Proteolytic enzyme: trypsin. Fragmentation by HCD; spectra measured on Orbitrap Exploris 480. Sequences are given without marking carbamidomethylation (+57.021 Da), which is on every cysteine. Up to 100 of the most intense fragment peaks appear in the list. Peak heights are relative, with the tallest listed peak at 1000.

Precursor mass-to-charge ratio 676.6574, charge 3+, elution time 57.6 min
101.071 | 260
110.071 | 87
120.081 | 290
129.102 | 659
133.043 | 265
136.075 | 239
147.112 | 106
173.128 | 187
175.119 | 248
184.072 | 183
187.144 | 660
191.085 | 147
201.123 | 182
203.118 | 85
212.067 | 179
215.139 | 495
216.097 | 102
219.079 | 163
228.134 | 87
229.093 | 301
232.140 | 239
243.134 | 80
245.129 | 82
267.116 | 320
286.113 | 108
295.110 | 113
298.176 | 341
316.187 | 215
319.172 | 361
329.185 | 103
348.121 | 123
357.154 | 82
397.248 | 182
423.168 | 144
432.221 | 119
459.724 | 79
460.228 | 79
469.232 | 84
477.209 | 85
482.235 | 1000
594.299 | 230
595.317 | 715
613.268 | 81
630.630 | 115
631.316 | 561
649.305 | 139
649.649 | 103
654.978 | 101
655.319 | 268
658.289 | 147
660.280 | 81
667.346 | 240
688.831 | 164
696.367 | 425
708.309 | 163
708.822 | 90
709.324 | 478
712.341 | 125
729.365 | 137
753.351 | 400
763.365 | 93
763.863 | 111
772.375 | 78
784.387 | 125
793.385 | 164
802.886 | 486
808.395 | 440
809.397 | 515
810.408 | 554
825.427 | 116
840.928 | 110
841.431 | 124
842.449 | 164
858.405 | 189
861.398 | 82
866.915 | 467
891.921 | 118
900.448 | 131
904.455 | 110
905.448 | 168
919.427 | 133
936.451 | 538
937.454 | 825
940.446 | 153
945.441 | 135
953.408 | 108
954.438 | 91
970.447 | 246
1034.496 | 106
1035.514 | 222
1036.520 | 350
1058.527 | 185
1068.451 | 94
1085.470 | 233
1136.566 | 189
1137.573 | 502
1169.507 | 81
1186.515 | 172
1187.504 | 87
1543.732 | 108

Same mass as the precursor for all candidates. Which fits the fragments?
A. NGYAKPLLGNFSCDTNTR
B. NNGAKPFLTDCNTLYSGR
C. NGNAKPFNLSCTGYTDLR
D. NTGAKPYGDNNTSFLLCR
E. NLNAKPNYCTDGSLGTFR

(B)

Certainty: firm, 99%
Peak assignments: 482.235 y4, 595.317 y5, 810.408 y7, 696.367 y6, 319.172 y3, 229.093 b2, 120.081 Imm-F, 133.043 Imm-C(cam), 175.119 y1, 970.447 y8, 232.140 y2, 136.075 Imm-Y, 1085.470 y9, 1058.527 b10, 212.067 b2-NH3, 1186.515 y10, 793.385 y7-NH3, 842.449 b8, 708.309 b13-H2O++, 658.289 b12-NH3++, 729.365 b7, 900.448 y16++, 712.341 b7-NH3, 891.921 y16-NH3++, 825.427 b8-NH3, 763.863 y13-NH3++, 953.408 y8-NH3, 286.113 b3, 1543.732 y13, 1068.451 y9-NH3, 763.365 y13-H2O++, 708.822 b13-NH3++, 477.209 y8-NH3++, 357.154 b4, 1169.507 y10-NH3, 772.375 y13++
Likely interfering peptide: TLTVQVDGQAYR, charge 2, m/z 675.85; its peaks: 215.139 b2, 316.187 b3, 594.299 y5, 709.324 y6, 808.395 y7, 936.451 y8, 1136.566 y10